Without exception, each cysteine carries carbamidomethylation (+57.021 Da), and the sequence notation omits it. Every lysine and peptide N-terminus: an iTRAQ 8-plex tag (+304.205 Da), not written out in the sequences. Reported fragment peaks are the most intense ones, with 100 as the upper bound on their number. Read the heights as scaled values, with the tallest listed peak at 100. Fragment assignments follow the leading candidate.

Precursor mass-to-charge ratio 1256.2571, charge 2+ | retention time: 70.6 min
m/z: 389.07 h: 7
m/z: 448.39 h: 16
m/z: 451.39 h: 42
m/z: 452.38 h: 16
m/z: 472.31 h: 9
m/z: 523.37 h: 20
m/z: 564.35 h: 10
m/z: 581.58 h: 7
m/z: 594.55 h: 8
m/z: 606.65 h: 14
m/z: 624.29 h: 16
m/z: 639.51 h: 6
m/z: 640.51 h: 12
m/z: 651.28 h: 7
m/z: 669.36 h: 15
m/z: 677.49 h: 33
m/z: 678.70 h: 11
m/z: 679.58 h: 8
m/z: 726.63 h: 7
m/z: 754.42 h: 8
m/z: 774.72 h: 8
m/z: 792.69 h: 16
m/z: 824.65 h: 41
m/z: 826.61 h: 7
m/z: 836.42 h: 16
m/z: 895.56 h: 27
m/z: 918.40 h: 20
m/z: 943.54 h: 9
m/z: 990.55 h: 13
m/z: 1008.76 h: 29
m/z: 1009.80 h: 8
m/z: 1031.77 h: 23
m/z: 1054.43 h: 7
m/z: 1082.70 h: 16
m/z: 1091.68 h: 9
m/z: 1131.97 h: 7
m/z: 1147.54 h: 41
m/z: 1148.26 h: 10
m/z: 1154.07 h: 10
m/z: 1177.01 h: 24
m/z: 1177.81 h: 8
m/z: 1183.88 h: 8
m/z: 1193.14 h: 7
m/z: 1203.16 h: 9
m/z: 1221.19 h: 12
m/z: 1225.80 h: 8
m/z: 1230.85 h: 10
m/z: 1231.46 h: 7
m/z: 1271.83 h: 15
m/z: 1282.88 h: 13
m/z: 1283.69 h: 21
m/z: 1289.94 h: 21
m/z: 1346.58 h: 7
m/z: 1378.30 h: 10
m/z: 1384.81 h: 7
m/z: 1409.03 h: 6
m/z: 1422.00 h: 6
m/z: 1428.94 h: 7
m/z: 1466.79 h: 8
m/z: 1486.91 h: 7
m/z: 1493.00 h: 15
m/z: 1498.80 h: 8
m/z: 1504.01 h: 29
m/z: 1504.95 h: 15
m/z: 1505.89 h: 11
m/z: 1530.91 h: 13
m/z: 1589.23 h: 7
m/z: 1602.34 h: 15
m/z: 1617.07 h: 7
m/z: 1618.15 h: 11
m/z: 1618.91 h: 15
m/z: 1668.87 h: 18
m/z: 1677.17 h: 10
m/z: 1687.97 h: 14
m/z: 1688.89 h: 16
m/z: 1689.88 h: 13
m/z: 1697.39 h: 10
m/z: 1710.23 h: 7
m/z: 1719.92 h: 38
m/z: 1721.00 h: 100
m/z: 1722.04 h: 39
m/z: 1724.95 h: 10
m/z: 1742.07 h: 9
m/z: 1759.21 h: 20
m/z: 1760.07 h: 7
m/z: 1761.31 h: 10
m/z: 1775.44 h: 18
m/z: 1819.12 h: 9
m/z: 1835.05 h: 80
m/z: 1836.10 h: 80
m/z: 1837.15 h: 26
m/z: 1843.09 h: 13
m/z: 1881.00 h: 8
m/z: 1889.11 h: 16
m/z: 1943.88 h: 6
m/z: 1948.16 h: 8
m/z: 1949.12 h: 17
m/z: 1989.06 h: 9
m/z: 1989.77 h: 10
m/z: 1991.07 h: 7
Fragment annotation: 451.39 (y(1)), 564.35 (y(2)), 677.49 (y(3)), 792.69 (y(4)), 1177.01 (y(7)), 1289.94 (y(8)), 1504.01 (y(10)), 1617.07 (y(11)), 1687.97 (y(12)), 1759.21 (y(13)), 1989.06 (y(15)), 523.37 (b(2)), 624.29 (b(3)), 824.65 (b(5)), 895.56 (b(6)), 1008.76 (b(7)), 1719.92 (b(13)), 1835.05 (b(14)), 1948.16 (b(15)), 1271.83 (y(8)-H2O), 1384.81 (y(9)-H2O), 1486.91 (y(10)-NH3), 1742.07 (y(13)-NH3), 990.55 (b(7)-H2O), 1091.68 (b(8)-H2O), 1009.80 (b(7) M+1), 1177.81 (y(7) M+1), 1504.95 (y(10) M+1), 1688.89 (y(12) M+1), 1760.07 (y(13) M+1), 1836.10 (b(14) M+1)
Likeliest peptide: FATEAAITILRIDDLIK
Estimated confidence: 99%
Other candidates: -
Monoisotopic mass: 2510.4933 Da
Error: +2.5 ppm
Intensity explained: 43%
Bonds covered: 12 of 16
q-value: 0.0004
Residues the ladder does not order: F1-A2, T8-I9, R11-D13

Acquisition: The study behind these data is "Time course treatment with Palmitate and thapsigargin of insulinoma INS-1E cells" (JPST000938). The specimen is from Rattus rattus. Conditions of this sample: material: INS-1E insulinoma cells; strain: INS-1E. The digest was prepared with trypsin. For these measurements the instrument was LTQ Orbitrap Velos and fragmentation was done by CID. Fragment tolerance: 0.5 m/z.